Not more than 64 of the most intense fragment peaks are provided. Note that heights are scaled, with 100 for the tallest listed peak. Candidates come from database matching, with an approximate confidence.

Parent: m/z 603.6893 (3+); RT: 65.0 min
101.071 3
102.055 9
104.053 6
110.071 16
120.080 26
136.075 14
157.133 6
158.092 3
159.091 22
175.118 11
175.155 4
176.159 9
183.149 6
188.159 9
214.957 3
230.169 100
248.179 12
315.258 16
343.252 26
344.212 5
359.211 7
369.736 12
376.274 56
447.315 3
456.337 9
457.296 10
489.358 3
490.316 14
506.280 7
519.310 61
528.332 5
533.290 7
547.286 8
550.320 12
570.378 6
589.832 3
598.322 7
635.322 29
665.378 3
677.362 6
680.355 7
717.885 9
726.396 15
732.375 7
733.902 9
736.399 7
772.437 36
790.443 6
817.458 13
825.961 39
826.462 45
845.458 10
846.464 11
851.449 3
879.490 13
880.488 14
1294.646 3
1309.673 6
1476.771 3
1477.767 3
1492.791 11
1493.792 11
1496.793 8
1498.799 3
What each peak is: y1 (376.27); y2 (490.32); y7(2+) (519.31); y10(2+) (677.36); y11(2+) (733.90); b1 (343.25); b2 (456.34); b3 (570.38); b5 (772.44); a1 (315.26); intact tag (230.17)
Candidate: [TMT6plex]-LLNSDLGELINK[TMT6plex] + a sodium ion in place of a proton (+21.982 Da) (site open)
Estimated confidence: 90%
Protein match: Focal adhesion kinase 1 (PTK2, Q05397)
Protein positions: 989-1000
Species: Homo sapiens
Neutral mass: 1808.046 Da

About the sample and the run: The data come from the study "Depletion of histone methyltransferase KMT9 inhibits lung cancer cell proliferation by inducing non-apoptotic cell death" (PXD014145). The sample was taken from Homo sapiens. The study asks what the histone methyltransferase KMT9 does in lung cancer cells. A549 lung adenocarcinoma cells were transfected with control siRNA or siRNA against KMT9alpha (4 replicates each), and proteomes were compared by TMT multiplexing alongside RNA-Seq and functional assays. Conditions of this sample: strain: A549; material: cells; time: 3 days after transfection; medium: DMEM with 10% fetal calf serum; mixed conditions: siControl and siKMT9alpha knock-down, 4 replicates each. The digest was prepared with trypsin. Instrument and fragmentation method: Q Exactive, HCD.